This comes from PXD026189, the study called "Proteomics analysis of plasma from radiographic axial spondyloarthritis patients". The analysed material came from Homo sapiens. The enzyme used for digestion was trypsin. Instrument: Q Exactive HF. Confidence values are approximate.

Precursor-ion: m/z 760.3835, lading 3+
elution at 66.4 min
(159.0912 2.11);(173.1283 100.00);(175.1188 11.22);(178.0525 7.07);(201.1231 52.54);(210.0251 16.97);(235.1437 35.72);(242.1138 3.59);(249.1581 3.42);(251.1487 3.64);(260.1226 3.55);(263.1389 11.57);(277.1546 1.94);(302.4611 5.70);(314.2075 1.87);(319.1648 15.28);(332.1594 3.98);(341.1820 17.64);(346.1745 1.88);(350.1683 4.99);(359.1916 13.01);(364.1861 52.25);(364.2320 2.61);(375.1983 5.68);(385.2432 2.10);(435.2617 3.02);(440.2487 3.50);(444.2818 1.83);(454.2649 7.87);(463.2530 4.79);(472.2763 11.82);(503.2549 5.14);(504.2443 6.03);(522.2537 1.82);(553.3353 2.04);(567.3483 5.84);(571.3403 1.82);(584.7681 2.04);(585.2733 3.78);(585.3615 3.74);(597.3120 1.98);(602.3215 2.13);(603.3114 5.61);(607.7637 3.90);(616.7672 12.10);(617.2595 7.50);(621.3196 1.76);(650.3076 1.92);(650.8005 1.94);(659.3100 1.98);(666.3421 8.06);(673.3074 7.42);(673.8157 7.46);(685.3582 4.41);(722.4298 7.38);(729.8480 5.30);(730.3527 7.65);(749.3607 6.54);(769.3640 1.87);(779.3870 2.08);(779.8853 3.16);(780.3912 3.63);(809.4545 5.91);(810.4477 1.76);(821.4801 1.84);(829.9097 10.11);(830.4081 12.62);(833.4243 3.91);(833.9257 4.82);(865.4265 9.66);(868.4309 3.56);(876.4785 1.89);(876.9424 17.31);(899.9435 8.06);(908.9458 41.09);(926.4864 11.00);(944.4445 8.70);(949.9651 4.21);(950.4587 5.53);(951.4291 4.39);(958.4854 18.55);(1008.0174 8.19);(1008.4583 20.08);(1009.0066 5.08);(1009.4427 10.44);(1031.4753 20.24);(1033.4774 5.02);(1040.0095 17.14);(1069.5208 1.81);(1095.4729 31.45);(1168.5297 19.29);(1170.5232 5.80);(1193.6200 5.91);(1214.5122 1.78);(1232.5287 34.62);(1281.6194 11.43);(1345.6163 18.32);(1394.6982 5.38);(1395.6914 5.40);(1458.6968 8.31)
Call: SLYVSATVILHSGSDM[+15.9949]VQAER
Probability: 99%
Lower-ranked matches: nothing close
Chemical formula: C97H159N27O34S
Theoretical neutral mass: 2278.1263 Da
Precursor error: +1.0 ppm
Explained intensity: 76%
Bonds covered: 16 of 20
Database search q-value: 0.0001
Protein: Complement C3 (C3, P01024)
Organism: Homo sapiens
Order not shown by the fragments: S1-L2, S12-G13, S14-D15, A19-E20
Peak identities:
173.13 → a2
201.12 → b2
364.19 → b3
908.95 → y17++
235.14 → int. YV-CO
1232.53 → y11
1095.47 → y10
1031.48 → y10-CH4SO
1168.53 → y11-CH4SO
958.49 → y18++
1345.62 → y12
876.94 → y17-CH4SO++
1040.01 → y19++
359.19 → int. VSAT
830.41 → b16-H2O++
616.77 → y11++
263.14 → int. YV
1281.62 → y12-CH4SO
175.12 → y1
829.91 → y15++
865.43 → y16++
944.44 → y9-CH4SO
1458.70 → y13
1008.02 → y19-CH4SO++
899.94 → y17-H2O++
730.35 → y13++ iso1
673.31 → y12++
749.36 → y6
375.20 → y3
603.31 → b6-H2O
950.46 → y18-NH3++ iso1
1395.69 → y13-CH4SO iso1
1394.70 → y13-CH4SO
729.85 → y13++
503.25 → y4
350.17 → int. YVS
833.93 → y16-CH4SO++ iso1
463.25 → b4
685.36 → y6-CH4SO
951.43 → y8
949.97 → y18-NH3++
332.16 → int. YVS-H2O
833.42 → y16-CH4SO++
607.76 → y11-H2O++
251.15 → int. LH
780.39 → y14++ iso2
242.11 → int. SAT-H2O
260.12 → int. SAT
249.16 → int. LY-CO
779.89 → y14++ iso1
435.26 → a4
364.23 → int. ILH
602.32 → y5
385.24 → int. ATVI
779.39 → y14++
584.77 → y11-CH4SO++
277.15 → int. LY
346.17 → b3-H2O
314.21 → int. TVI
1214.51 → y11-H2O
621.32 → b6